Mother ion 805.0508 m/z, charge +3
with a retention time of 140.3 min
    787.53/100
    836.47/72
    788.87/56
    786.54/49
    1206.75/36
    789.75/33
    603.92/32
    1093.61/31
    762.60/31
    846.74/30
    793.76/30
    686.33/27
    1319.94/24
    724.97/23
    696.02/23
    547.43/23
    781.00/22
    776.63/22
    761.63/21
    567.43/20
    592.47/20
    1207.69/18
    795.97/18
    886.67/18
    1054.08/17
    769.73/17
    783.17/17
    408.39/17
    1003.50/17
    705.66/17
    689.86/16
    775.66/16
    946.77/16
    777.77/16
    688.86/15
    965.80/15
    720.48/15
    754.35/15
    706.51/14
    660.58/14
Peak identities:
y3+ +TC[Carbamidomethyl]K: 408.39
y7+: 836.47
y9+ +QE: 1093.61
y9++: 547.43
y10+ +I: 1206.75
y10++: 603.92
y11++ +L: 660.58
b12++: 724.97
b17++: 1003.50
b18++ +T: 1054.08
Peptide matches:
  VSVLC[Carbamidomethyl]QEN[Deamidated]YLIQEGEEITC[Carbamidomethyl]K | tentative
  VSVLC[Carbamidomethyl]Q[Deamidated]ENYLIQEGEEITC[Carbamidomethyl]K | doubtful

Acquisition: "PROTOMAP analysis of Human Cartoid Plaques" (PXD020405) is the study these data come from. The origin of the sample is Homo sapiens. Sample details: material: carotid atherosclerotic plaque tissue; clinical group: carotid atherosclerosis; method: SDS-PAGE in-gel tryptic digest, label-free LC-MS/MS; fraction: gel band 3. The digest was prepared with trypsin. Precursor fragmentation: CID. Fragment masses are of low resolution, good to about 0.5 m/z.